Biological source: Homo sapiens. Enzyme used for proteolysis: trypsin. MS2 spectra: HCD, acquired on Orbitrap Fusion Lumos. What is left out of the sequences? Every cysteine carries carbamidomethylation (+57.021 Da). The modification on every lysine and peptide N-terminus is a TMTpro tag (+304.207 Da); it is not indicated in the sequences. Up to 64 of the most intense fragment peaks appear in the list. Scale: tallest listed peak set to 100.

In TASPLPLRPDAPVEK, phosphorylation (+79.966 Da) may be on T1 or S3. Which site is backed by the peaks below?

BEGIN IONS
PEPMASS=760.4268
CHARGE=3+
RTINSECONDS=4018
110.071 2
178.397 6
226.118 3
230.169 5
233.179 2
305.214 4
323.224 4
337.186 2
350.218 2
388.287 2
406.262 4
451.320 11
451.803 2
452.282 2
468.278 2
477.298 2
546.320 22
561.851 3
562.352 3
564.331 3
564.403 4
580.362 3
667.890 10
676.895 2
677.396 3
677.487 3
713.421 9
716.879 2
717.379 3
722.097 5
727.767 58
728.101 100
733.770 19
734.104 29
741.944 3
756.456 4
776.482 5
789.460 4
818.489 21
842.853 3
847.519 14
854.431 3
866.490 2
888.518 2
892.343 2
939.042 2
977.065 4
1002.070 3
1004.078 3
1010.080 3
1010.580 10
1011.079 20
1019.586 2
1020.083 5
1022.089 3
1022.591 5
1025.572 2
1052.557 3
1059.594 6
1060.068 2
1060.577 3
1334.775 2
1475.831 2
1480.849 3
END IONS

Site: S3. Peptide: TAS[+79.9663]PLPLRPDAPVEK. Looking at b1 at 406.262 and b2 at 477.298, the match is with S3, not with T1.

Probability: 99%
Assignments:
- 305.214: whole tag
- 406.262: b1
- 451.320: y1
- 477.298: b2
- 546.320: b3-H3PO4
- 561.851: b8-H3PO4^2+
- 562.352: y2-H2O
- 580.362: y2
- 667.890: b10-H3PO4^2+
- 713.421: y10^2+
- 716.879: b10^2+
- 717.379: b10^2+ isotope
- 727.767: parent-H3PO4^3+
- 728.101: parent-H3PO4^3+ isotope
- 756.456: b5-H3PO4
- 776.482: y4
- 818.489: y12^2+
- 847.519: y5
- 854.431: b5
- 888.518: y14-H3PO4^2+
- 1059.594: y7
- 1334.775: b10-H3PO4